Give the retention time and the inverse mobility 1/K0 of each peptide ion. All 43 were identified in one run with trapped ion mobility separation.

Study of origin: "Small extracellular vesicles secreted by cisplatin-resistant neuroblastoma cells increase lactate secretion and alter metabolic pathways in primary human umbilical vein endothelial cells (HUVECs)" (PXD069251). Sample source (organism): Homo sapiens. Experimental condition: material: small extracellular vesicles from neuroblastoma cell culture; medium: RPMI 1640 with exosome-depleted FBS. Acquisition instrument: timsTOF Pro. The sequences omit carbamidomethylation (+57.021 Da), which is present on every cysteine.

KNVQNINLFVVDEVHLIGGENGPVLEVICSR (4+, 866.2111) RT 53.5 min; 1/K0 = 1.003
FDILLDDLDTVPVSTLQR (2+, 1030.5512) RT 55.0 min; 1/K0 = 1.167
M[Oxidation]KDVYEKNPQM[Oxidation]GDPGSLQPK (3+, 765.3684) RT 13.5 min; 1/K0 = 0.889
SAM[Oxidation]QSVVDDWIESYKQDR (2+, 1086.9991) RT 37.2 min; 1/K0 = 1.207
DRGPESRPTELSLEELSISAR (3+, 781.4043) RT 34.0 min; 1/K0 = 0.923
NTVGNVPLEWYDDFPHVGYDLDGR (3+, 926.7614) RT 50.5 min; 1/K0 = 0.959
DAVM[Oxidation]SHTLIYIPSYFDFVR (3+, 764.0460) RT 54.2 min; 1/K0 = 1.010
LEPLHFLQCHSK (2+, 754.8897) RT 25.9 min; 1/K0 = 1.020
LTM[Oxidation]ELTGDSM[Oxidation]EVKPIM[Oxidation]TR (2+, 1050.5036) RT 22.4 min; 1/K0 = 1.247
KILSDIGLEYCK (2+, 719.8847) RT 28.3 min; 1/K0 = 0.986
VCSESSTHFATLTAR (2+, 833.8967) RT 18.6 min; 1/K0 = 1.076
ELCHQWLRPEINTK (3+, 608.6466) RT 23.7 min; 1/K0 = 0.855
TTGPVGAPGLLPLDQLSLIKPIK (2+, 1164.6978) RT 52.1 min; 1/K0 = 1.291
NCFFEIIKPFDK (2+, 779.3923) RT 42.8 min; 1/K0 = 1.056
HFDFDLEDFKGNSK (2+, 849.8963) RT 31.8 min; 1/K0 = 1.080
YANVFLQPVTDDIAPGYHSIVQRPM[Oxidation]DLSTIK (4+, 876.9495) RT 43.8 min; 1/K0 = 1.027
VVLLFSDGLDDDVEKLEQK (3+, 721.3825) RT 46.4 min; 1/K0 = 0.956
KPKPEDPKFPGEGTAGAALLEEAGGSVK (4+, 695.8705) RT 31.7 min; 1/K0 = 1.012
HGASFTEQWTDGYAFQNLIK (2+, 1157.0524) RT 45.6 min; 1/K0 = 1.230
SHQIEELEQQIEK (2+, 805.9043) RT 25.8 min; 1/K0 = 1.024
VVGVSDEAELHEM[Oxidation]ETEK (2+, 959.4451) RT 18.6 min; 1/K0 = 1.167
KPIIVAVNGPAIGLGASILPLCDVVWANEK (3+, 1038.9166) RT 57.0 min; 1/K0 = 1.113
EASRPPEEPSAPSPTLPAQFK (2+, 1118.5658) RT 28.6 min; 1/K0 = 1.185
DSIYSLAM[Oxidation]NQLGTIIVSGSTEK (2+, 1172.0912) RT 51.2 min; 1/K0 = 1.225
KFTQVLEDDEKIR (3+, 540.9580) RT 20.7 min; 1/K0 = 0.834
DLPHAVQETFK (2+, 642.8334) RT 27.2 min; 1/K0 = 0.968
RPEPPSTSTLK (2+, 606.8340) RT 11.6 min; 1/K0 = 0.914
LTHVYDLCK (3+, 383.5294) RT 16.8 min; 1/K0 = 0.722
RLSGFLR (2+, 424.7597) RT 16.9 min; 1/K0 = 0.801
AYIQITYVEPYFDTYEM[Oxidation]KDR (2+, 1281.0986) RT 43.8 min; 1/K0 = 1.308
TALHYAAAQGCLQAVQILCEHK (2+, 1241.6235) RT 33.5 min; 1/K0 = 1.351
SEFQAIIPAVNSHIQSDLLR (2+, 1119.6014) RT 45.1 min; 1/K0 = 1.228
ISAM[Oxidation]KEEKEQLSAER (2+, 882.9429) RT 10.3 min; 1/K0 = 1.092
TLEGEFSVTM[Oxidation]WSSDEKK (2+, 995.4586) RT 31.9 min; 1/K0 = 1.190
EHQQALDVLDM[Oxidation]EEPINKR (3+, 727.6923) RT 25.4 min; 1/K0 = 0.942
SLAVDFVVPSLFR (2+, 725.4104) RT 55.5 min; 1/K0 = 0.977
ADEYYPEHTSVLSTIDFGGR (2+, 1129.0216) RT 38.3 min; 1/K0 = 1.211
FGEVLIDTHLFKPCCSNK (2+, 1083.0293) RT 36.1 min; 1/K0 = 1.282
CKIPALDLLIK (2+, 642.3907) RT 41.3 min; 1/K0 = 0.919
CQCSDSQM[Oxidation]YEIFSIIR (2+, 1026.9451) RT 45.5 min; 1/K0 = 1.127
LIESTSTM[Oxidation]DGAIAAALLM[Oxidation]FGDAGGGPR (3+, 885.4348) RT 53.3 min; 1/K0 = 1.134
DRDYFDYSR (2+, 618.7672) RT 20.1 min; 1/K0 = 0.914
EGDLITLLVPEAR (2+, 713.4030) RT 51.1 min; 1/K0 = 1.026